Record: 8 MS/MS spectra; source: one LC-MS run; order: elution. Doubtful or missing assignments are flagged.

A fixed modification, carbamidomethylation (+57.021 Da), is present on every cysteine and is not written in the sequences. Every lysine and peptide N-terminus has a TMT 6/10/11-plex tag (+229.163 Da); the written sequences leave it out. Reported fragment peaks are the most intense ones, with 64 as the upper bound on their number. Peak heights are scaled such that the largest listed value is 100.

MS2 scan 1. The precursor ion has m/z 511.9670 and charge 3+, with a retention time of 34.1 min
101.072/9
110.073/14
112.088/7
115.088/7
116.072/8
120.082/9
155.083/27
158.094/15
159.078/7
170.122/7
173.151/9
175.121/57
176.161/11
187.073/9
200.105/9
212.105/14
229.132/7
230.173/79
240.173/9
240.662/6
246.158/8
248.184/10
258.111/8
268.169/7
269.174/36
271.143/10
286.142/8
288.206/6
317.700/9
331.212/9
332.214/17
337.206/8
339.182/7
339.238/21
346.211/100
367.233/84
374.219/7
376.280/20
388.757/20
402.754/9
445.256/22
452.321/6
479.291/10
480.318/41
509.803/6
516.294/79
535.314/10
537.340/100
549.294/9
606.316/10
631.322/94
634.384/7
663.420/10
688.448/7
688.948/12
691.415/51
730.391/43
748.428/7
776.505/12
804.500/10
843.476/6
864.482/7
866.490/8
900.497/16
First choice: HLGPGLVDAAQAR
Certainty: high, 99%
Fragment matches: Q immonium 101.072 | H immonium 110.073 | R-NH3 immonium 112.088 | internal-GP 155.083 | y1-NH3 158.094 | internal-DA-CO 159.078 | y1 175.121 | internal-DA 187.073 | internal-AQ 200.105 | internal-GPG 212.105 | y2-NH3 229.132 | cleaved tag 230.173 | b2²⁺ 240.662 | y2 246.158 | internal-DAA 258.111 | internal-LGP 268.169 | b3²⁺ 269.174 | internal-AAQ 271.143 | internal-VDA 286.142 | b4²⁺ 317.700 | b5-H2O²⁺ 337.206 | a1 339.238 | b5²⁺ 346.211 | b1 367.233 | y3 374.219 | b6²⁺ 402.754 | y4 445.256 | a2 452.321 | b2 480.318 | b8²⁺ 509.803 | y5 516.294 | b3 537.340 | y6 631.322 | a5 663.420 | b5 691.415 | y7 730.391 | a6 776.505 | b6 804.500 | y8 843.476 | y9 900.497

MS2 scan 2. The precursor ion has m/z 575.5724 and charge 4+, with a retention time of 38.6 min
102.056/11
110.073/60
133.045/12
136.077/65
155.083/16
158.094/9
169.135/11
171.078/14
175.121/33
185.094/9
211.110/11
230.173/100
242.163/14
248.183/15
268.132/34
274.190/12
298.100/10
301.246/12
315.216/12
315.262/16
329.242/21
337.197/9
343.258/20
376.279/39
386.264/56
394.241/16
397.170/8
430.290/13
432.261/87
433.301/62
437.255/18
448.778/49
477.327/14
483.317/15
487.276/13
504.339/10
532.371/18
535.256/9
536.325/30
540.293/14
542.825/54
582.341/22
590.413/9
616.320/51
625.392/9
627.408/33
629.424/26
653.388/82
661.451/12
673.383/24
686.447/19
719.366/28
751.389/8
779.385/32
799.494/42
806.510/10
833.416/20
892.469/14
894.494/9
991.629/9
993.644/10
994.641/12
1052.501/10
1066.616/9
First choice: VGPP[+15.9949]GPSGNAGPP[+15.9949]GPP[+15.9949]GPVGK
Certainty: medium, 70%
Fragment matches: cleaved tag 230.173 | internal-GPP[+15.9949] 268.132 | a1 301.246 | y4²⁺ 315.216 | b1 329.242 | y1 376.279 | b2 386.264 | y2 433.301 | y7²⁺ 448.778 | b3 483.317 | y3 532.371 | internal-PP[+15.9949]GPP[+15.9949]G 535.256 | y10²⁺ 582.341 | a5 625.392 | y4 629.424 | b5 653.388 | y5 686.447 | y6 799.494 | b8 894.494 | y9 1066.616

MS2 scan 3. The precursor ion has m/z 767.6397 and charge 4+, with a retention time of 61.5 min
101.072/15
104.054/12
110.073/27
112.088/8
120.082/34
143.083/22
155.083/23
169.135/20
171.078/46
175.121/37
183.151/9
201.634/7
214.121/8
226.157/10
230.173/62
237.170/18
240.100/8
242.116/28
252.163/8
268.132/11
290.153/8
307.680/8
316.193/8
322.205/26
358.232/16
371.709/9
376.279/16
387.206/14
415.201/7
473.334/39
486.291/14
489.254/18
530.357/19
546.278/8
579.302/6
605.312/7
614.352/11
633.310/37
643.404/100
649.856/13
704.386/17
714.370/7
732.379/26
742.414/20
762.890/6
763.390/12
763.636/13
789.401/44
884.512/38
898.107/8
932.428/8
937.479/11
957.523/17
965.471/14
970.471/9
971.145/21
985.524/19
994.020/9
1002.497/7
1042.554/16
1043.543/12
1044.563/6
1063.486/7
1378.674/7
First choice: QQQQMEQEKQELMASMEEARR with an M+1 precursor
Certainty: medium, 75%
Alternative assignments: QQQQMEQ[+0.9840]EKQELMASMEEARR, very low, 10%; QQQQMEQEKQ[+0.9840]ELMASMEEARR, very low, 5%
Fragment matches under the best match: Q immonium 101.072 | M immonium 104.054 | R-NH3 immonium 112.088 | y1 175.121 | y3²⁺ 201.634 | cleaved tag 230.173 | b1 358.232 | b2 486.291 | b3 614.352 | b4 742.414 | prec-H2O⁴⁺ 762.890 | y8-NH3 932.428 | b11²⁺ 937.479 | b12-NH3²⁺ 985.524 | b12²⁺ 994.020 | b6 1002.497 | y9-NH3 1063.486

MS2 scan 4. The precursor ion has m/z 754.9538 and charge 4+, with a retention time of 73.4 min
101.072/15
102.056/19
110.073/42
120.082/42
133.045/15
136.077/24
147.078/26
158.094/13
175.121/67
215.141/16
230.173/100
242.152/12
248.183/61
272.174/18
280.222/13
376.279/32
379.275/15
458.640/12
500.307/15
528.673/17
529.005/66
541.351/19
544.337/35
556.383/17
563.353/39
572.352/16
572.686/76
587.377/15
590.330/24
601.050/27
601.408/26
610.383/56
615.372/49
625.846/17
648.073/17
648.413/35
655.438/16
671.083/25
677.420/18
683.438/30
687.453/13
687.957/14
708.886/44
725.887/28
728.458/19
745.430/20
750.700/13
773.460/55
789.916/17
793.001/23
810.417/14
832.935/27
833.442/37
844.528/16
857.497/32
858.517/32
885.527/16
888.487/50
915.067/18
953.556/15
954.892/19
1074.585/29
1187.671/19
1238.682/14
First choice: KVAGMAKPNMIISVN[+0.9840]GDLVTIR with an M+1 precursor
Certainty: low, 40%
Fragment matches: y1-NH3 158.094 | y1 175.121 | cleaved tag 230.173 | b3²⁺ 379.275 | b7³⁺ 458.640 | b6-NH3²⁺ 500.307 | b9³⁺ 529.005 | b10³⁺ 572.686 | y5 601.408 | b11³⁺ 610.383 | b12³⁺ 648.073 | b12³⁺ 13C 648.413 | b7²⁺ 687.453 | b7²⁺ 13C 687.957 | y7 773.460 | b9²⁺ 793.001 | b10²⁺ 858.517 | y8 888.487 | b11²⁺ 915.067 | y10 1074.585 | y11 1187.671

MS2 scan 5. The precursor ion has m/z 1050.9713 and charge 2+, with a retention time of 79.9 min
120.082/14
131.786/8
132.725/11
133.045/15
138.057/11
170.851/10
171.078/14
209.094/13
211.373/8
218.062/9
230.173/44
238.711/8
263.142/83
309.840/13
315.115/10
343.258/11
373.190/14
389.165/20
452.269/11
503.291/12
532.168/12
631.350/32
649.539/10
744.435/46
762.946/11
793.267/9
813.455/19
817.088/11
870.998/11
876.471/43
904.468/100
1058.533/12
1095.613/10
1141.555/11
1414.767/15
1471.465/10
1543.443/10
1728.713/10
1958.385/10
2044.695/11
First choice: LCQLCPGCGCSSTQPF
Certainty: fairly high, 90%
Fragment matches: F immonium 120.082 | C(cam) immonium 133.045 | internal-GC 218.062 | cleaved tag 230.173 | y2 263.142 | internal-CPG 315.115 | b1 343.258 | y3-H2O 373.190 | b2 503.291 | internal-PGCGC 532.168 | b3 631.350 | b4 744.435 | a5 876.471 | b5 904.468

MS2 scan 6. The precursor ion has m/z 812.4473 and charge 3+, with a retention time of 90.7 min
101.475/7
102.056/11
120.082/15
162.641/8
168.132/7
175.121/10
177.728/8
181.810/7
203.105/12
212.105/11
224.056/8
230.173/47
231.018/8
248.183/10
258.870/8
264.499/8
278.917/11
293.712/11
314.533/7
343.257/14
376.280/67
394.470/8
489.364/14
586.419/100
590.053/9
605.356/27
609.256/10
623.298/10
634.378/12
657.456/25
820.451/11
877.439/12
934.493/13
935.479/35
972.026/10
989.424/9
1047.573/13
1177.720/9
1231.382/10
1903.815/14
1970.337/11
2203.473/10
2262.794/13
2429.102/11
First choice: IFN[+0.9840]SGADLSGITEENAPLK
Certainty: fairly high, 85%
Fragment matches: E immonium 102.056 | F immonium 120.082 | cleaved tag 230.173 | y3²⁺ 293.712 | b1 343.257 | y1 376.280 | y2 489.364 | y3 586.419 | b3 605.356 | y4 657.456 | b6 820.451 | b7 935.479

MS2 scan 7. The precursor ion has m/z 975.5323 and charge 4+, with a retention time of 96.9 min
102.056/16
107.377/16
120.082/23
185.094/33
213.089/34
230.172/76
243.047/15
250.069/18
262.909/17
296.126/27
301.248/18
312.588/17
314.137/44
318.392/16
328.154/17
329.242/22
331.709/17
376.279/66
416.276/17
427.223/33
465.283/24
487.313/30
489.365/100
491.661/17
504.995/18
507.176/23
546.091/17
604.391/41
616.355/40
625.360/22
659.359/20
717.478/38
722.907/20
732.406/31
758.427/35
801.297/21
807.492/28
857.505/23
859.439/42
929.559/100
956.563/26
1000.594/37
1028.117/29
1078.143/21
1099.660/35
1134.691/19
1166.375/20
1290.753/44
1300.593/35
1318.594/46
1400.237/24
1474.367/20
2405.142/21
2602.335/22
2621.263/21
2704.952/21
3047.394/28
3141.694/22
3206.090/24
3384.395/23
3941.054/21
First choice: VSAENEN[+0.9840]GEGTPSEIVVVAKDDVVAPDLDLK with an M+1 precursor
Certainty: fairly high, 90%
Fragment matches: E immonium 102.056 | internal-PS 185.094 | internal-PD 213.089 | cleaved tag 230.172 | internal-PSE-H2O 296.126 | a1 301.248 | internal-PSE 314.137 | b1 329.242 | y1 376.279 | b2 416.276 | internal-PSEI 427.223 | y6²⁺ 465.283 | b3 487.313 | y2 489.365 | y3 604.391 | b4 616.355 | internal-PSEIVV 625.360 | internal-AKDD 659.359 | y4 717.478 | b6 859.439 | y6 929.559 | y7 1000.594 | y15²⁺ 1028.117 | y8 1099.660 | y20²⁺ 1290.753 | b11-H2O 1300.593 | b11 1318.594 | b23²⁺ 1400.237

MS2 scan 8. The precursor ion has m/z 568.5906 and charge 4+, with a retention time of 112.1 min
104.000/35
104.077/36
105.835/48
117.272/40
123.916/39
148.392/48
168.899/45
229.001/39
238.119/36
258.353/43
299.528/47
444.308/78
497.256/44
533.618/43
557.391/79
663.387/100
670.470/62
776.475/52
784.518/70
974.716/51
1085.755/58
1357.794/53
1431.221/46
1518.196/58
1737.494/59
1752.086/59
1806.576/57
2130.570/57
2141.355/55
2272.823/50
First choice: LTLLGGPTPNTGAALEFVLR with an M+2 precursor
Certainty: fairly high, 90%
Fragment matches: b2 444.308 | b3 557.391 | y5 663.387 | b4 670.470 | y6 776.475 | b6 784.518

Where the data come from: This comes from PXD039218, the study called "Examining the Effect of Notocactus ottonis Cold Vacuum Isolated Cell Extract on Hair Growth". Skin proteins extracted, FASP trypsin digestion, TMT 10-plex labelling, basic pH reversed-phase stage-tip fractionation into 12 fractions, LC-MS/MS on Q Exactive. Sample conditions: organism: Mus musculus; material: skin; treatment: vehicle (propylene glycol, ethanol, water); time: 1 week; fraction: 4. Protease for the digest: trypsin. Peptides were fragmented with HCD and the spectra were recorded on Q Exactive.